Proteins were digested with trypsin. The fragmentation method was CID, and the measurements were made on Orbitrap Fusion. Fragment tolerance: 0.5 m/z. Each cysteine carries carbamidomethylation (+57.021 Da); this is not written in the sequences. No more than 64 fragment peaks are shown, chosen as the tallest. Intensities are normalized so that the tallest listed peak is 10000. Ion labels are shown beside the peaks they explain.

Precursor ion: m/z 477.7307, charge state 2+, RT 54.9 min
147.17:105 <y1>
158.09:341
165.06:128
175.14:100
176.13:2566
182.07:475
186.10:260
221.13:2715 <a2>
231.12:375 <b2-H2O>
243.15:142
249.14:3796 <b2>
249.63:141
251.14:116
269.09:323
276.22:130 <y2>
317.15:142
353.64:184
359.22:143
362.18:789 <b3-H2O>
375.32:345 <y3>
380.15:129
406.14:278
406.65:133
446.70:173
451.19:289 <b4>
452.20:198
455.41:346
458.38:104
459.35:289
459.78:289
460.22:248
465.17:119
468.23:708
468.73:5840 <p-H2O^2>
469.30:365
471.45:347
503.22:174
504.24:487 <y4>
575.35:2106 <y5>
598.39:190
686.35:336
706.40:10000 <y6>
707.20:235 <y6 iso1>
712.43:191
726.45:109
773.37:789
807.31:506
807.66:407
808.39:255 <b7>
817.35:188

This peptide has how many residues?
It contains 8 residues.

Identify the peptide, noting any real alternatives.
* FTMAEVEK (99%)

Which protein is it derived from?
Nitrate reductase (AB1Y20_022761, A0AB34JHZ0), residues 498 to 505.